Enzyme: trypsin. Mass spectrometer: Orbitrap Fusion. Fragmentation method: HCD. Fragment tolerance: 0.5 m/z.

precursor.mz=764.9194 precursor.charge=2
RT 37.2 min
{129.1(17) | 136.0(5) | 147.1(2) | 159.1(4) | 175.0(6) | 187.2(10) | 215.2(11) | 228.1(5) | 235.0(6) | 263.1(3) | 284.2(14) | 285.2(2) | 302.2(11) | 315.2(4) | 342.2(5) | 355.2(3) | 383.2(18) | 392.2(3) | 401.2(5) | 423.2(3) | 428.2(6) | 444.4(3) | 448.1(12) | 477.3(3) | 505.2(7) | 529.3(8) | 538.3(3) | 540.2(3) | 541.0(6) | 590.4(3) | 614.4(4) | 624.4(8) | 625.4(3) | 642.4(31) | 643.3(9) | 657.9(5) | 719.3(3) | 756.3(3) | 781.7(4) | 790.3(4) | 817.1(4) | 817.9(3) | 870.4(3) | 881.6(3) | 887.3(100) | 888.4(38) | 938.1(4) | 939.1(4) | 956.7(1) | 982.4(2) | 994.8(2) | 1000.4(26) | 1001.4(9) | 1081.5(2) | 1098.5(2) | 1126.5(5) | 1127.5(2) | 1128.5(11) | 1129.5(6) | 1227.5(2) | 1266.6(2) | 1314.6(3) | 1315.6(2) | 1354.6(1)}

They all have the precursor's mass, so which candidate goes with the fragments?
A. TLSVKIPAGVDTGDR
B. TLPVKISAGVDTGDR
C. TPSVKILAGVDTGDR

A, peptide TLSVKIPAGVDTGDR. In terms of matched b and y ions, the counts are 20 for A, 10 for B and 7 for C.

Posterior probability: 99%
Explained peaks: y1 175.0 | a2 187.2 | b2 215.2 | b3-H2O 284.2 | b3 302.2 | b4-H2O 383.2 | b4 401.2 | y9++ 444.4 | y4 448.1 | b5 529.3 | b6-H2O 624.4 | b6 642.4 | b6 isotope 643.3 | y13++ 657.9 | y7 719.3 | y8 790.3 | y9-NH3 870.4 | y9 887.3 | y9 isotope 888.4 | y10-H2O 982.4 | y10 1000.4 | y10 isotope 1001.4 | b11 1081.5 | y11 1128.5 | y11 isotope 1129.5 | y13 1314.6 | y13 isotope 1315.6 | b14 1354.6